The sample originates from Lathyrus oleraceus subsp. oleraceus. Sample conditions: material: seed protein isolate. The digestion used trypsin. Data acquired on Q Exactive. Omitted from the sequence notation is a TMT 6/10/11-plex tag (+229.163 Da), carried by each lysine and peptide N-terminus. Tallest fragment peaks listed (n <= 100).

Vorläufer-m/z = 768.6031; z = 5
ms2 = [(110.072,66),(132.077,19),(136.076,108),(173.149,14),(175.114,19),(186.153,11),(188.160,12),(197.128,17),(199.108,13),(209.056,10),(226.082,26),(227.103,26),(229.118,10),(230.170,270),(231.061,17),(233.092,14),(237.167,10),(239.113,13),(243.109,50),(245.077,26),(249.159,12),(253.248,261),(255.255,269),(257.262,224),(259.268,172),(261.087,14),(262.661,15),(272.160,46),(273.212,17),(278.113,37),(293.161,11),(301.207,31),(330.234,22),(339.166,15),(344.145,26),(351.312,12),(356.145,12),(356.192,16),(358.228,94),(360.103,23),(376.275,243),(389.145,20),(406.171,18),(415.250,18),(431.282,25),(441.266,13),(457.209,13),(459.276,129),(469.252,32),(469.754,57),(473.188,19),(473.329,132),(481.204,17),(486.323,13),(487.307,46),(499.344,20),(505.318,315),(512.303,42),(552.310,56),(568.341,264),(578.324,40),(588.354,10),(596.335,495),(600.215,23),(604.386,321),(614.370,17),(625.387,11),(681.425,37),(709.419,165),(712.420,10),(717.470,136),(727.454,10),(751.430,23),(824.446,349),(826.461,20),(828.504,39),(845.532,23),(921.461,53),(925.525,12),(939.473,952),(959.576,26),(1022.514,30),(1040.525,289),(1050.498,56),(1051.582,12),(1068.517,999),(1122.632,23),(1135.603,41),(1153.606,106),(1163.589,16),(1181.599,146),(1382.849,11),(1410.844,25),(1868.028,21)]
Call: APNLSNVGAKPESSGIAPEEEDVDETGVDPK (90%)
Modifications: only the fixed ones
Theoretical neutral mass: 3837.9729 Da
Error: +1.6 ppm
Share of listed intensity explained: 11%
Taxon: Pisum sativum
Neutral mass: 3837.979 Da
Residues the ladder does not order: P2-N3, G8-K10, P11-G15, I16-V28
Peaks accounted for: 230.170 is tag ion; 237.167 is y2(2+); 273.212 is a1; 301.207 is b1; 376.275 is y1; 473.329 is y2; 512.303 is b3; 588.354 is y3; 625.387 is b4; 712.420 is b5; 826.461 is b6; 925.525 is b7; 1382.849 is a10; 1410.844 is b10; 1868.028 is b15